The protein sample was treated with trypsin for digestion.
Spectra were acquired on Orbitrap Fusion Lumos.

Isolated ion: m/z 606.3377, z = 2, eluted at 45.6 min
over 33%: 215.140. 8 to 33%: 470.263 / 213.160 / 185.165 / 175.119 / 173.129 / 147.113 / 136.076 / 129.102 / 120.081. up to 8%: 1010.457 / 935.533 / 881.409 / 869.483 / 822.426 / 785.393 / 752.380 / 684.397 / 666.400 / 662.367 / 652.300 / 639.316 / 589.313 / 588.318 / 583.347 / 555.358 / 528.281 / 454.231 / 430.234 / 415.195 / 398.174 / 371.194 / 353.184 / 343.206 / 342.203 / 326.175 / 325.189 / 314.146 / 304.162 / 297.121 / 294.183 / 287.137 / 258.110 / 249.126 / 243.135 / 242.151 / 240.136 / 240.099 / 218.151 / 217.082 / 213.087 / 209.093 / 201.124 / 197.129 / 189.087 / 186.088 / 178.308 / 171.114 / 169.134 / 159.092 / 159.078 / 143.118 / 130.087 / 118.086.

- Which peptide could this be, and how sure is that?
  1) VLEQLTGQQPV (confidence 99%)

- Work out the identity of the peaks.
  - 215.140: y_2
- 185.165: a_2
- 213.160: b_2
- 470.263: b_4
- 371.194: int(LEQ)
- 583.347: b_5
- 287.137: int(TGQ)
- 325.189: y_3-H2O
- 415.195: int(TGQQ)
- 684.397: b_6
- 454.231: y_4-NH3
- 869.483: b_8
- 197.129: y_2-H2O
- 326.175: y_3-NH3
- 342.203: b_3
- 118.086: y_1
- 314.146: int(GQQ)
- 353.184: int(LEQ-H2O)
- 528.281: y_5

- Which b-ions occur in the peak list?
  b2, b3, b4, b5, b6 and b8.

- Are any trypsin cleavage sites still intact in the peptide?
  The peptide contains none.

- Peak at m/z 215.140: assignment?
  The ion at m/z 215.140 is y_2, corresponding to the last 2 residues (PV), charge 1+.